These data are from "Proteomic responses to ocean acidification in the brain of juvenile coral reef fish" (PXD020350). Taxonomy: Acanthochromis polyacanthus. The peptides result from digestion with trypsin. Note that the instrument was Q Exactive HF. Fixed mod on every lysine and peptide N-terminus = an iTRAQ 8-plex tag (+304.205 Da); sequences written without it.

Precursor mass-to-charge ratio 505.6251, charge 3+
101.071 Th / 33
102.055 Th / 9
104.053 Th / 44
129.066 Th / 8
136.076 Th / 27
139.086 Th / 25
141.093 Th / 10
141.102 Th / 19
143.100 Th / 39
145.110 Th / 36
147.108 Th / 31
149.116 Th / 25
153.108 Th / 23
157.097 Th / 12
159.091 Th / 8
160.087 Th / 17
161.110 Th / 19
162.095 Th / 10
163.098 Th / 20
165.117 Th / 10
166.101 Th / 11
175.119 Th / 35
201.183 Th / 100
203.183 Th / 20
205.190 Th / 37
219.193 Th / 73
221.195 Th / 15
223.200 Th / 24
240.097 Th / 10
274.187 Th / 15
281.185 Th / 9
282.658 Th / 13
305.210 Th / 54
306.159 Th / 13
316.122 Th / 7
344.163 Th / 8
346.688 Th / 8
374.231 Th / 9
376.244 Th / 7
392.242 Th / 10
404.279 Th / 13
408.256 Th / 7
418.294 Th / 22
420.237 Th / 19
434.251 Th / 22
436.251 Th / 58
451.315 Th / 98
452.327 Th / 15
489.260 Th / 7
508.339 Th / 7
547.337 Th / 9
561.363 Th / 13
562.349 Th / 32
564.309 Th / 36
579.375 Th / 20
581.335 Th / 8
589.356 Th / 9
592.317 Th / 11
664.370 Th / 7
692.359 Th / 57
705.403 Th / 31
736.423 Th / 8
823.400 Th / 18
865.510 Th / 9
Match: MQQMLQK (high)
Modified residues: only the fixed ones; Formula: C51[13C]14H115N17[15N]2O17S2; Explained intensity: 33%; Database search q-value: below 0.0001; Stretches of unproven order: none
Peaks accounted for:
m/z 101.07: imm(Q)
m/z 104.05: imm(M)
m/z 305.21: cleaved tag
m/z 408.26: a1
m/z 436.25: b1
m/z 451.32: y1
m/z 561.36: y2-H2O
m/z 562.35: y2-NH3
m/z 564.31: b2
m/z 579.38: y2
m/z 664.37: a3
m/z 692.36: b3
m/z 823.40: b4